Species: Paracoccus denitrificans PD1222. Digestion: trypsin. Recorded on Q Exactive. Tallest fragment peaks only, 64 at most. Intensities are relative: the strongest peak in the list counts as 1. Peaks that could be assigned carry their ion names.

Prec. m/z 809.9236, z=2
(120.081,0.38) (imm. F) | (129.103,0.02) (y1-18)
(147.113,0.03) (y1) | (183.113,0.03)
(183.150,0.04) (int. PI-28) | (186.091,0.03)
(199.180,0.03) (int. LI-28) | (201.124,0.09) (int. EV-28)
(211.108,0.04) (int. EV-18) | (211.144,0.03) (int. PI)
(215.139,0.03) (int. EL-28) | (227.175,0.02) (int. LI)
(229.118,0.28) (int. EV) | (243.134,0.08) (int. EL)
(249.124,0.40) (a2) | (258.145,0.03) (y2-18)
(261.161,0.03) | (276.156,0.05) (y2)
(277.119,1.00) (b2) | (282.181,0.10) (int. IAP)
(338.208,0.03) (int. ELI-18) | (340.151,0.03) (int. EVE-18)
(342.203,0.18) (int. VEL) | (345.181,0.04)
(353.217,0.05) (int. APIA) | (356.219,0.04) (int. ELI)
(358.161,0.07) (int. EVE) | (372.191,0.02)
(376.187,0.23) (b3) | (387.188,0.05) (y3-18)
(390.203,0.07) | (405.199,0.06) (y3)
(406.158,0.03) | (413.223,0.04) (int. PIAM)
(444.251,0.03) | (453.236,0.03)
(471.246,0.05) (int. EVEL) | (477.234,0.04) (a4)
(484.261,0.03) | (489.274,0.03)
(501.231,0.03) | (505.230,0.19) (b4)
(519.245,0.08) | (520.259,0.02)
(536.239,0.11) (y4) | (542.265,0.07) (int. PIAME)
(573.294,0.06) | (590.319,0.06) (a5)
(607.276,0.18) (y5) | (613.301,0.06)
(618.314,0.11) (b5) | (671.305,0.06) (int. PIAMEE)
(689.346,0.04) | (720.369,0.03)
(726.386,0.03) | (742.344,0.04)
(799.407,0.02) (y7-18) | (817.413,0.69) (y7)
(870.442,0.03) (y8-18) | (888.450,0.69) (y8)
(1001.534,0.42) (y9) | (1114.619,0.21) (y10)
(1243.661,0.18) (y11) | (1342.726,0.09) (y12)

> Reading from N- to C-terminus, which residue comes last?
That is lysine (K).

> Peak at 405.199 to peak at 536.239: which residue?
The spacing of 131.040 matches methionine (M), whose residue mass is 131.040.

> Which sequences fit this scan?
FEVELIAPIAMEEK (confidence 99%)

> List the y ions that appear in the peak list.
y1, y2, y3, y4, y5, y7, y8, y9, y10, y11 and y12.

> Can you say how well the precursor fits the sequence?
+0.2 ppm, based on a calculated m/z of 809.9235.

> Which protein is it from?
Elongation factor Tu (tuf1, A1B002), residues 356 to 369.

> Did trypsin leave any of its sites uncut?
No missed cleavages.